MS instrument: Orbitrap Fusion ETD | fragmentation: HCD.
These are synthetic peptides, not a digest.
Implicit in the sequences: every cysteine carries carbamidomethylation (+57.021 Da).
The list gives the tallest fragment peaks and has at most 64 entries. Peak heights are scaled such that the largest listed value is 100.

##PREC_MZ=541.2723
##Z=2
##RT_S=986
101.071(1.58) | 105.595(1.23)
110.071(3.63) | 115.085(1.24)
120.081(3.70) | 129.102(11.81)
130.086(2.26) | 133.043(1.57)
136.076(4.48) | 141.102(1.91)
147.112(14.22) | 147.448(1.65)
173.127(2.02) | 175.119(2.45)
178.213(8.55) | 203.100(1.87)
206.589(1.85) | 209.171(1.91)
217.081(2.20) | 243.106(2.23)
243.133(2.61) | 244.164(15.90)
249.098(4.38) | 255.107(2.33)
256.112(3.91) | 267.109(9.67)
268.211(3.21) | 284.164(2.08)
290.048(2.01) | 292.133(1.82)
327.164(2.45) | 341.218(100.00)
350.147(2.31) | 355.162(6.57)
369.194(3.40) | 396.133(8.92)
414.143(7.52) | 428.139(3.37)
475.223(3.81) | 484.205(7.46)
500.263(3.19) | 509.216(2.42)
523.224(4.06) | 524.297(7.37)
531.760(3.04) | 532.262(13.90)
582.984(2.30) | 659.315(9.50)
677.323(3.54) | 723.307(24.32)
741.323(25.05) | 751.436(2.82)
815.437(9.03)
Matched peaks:
147.112  y1 +K
244.164  y2 +P
341.218  y3 +P
815.437  y7
267.109  b2 +EH
414.143  b3 +M(ox)
741.323  b6 +IVD
129.102  y1-H2O
130.086  y1-NH3
751.436  y7-CH4SO
249.098  b2-H2O
350.147  b3-CH4SO
396.133  b3-H2O
509.216  b4-H2O
255.107  b4-H2O(2+)
677.323  b6-CH4SO
723.307  b6-H2O
532.262  parent-H2O(2+)
475.223  internal M(ox)IVD
110.071  imm H
Best match: EHM(ox)IVDPPK (99%)
PTMs: oxidation on M3
Calculated monoisotopic mass: 1080.5274 Da
Share of listed intensity explained: 71%
Bond coverage: 5 of 8
Cleavage: one end was not made by the enzyme
Residues whose order the peaks leave open: E1-H2, I4-D6